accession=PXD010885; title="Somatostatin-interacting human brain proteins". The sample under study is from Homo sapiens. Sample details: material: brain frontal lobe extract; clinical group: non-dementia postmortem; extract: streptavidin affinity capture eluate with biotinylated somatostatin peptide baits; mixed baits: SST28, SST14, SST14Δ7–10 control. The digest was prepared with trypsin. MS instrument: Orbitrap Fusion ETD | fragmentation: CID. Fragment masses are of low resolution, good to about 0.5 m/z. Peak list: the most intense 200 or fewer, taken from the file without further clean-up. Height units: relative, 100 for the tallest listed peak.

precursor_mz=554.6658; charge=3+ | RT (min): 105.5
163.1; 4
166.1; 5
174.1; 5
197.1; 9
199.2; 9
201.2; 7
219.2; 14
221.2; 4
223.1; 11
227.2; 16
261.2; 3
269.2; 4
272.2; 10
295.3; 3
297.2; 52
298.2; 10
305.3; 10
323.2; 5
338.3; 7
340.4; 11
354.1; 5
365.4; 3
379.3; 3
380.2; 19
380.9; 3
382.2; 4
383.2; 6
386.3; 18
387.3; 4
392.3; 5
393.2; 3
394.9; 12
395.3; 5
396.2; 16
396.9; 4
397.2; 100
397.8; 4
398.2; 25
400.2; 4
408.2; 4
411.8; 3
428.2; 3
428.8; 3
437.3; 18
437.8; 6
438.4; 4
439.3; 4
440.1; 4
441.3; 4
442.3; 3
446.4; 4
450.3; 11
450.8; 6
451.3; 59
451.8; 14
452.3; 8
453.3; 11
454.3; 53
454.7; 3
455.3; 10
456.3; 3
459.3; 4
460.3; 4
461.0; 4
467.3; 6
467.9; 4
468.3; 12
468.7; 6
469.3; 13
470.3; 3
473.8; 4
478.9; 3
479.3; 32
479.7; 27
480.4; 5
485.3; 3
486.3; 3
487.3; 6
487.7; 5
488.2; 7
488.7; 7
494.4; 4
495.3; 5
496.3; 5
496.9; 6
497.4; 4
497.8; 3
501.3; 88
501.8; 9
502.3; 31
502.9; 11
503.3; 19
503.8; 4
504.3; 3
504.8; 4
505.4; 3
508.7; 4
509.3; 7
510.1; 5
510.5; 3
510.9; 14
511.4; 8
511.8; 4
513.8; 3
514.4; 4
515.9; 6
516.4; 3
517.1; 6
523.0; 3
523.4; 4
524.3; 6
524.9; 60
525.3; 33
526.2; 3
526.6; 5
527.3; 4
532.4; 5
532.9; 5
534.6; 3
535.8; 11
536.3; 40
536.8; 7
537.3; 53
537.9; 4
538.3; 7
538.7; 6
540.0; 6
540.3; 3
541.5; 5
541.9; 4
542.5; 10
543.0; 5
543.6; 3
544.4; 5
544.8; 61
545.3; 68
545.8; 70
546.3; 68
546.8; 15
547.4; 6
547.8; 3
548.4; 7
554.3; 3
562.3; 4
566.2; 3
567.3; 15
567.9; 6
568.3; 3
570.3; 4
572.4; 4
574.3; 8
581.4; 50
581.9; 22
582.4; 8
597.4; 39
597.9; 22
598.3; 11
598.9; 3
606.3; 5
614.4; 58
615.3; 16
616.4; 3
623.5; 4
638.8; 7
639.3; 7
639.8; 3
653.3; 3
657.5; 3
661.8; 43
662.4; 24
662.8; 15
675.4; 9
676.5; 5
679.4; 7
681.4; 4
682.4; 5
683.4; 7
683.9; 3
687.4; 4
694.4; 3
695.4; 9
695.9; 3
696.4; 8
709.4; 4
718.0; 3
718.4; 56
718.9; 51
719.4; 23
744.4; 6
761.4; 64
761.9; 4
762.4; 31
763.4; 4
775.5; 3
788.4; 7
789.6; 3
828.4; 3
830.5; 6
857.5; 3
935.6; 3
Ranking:
1. LLIEK[iTRAQ8plex]FIDNPR (0.99)
Chemical formula: C70[13C]7H128N19[15N]O20
Theoretical neutral mass: 1660.9819 Da
Precursor error: -3.8 ppm
Explained intensity: 27%
Backbone bonds with an ion: 8 of 10
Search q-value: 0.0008
Protein match: Propionyl-CoA carboxylase alpha chain, mitochondrial (PCCA, P05165)
Order not fixed by the main ion series: P10-R11
Fragment ions: 199.2 is a2, 227.2 is b2, 272.2 is y2, 340.4 is b3, 386.3 is y3, 387.3 is y3 13C, 451.3 is b5(2+), 469.3 is b4, 470.3 is b4 13C, 479.3 is y9(3+), 501.3 is y4, 524.9 is b6(2+), 581.4 is b7(2+), 597.4 is y7(2+), 614.4 is y5, 615.3 is y5 13C, 661.8 is y8(2+), 718.4 is y9(2+), 761.4 is y6